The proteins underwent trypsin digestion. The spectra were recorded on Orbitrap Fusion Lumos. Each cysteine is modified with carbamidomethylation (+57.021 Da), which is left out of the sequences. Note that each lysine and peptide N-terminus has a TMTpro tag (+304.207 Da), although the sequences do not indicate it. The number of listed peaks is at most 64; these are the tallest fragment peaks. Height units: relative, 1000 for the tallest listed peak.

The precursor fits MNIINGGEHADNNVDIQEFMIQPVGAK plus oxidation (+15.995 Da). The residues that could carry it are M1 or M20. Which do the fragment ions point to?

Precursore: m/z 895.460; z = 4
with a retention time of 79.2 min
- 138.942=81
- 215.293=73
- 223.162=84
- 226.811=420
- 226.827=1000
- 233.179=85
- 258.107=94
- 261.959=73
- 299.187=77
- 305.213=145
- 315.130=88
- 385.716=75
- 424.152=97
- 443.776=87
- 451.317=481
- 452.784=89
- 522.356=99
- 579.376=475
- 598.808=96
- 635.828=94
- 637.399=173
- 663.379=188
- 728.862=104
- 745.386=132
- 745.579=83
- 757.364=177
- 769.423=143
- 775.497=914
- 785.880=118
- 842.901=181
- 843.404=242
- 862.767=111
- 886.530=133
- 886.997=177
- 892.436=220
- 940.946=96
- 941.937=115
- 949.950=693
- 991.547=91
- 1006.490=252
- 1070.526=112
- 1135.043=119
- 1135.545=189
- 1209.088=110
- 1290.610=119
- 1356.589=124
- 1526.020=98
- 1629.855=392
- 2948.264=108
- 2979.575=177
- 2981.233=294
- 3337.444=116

The answer is M20, corresponding to MNIINGGEHADNNVDIQEFM(ox)IQPVGAK. Take b14++ at 892.436, b15++ at 949.950 and b16++ at 1006.490: this evidence fits M20 and not M1.

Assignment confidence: 0.99
Identified fragments: 258.11 = int. QE, 305.21 = whole tag, 424.15 = int. EFM(ox), 451.32 = y1, 522.36 = y2, 579.38 = y3, 635.83 = b9++, 663.38 = b3, 728.86 = b11++, 775.50 = y5, 785.88 = b12++, 842.90 = b13++, 843.40 = b13++ isotope, 886.53 = y6-NH3, 892.44 = b14++, 940.95 = b15-H2O++, 949.95 = b15++, 1006.49 = b16++, 1070.53 = b17++, 1135.04 = b18++, 1135.55 = b18++ isotope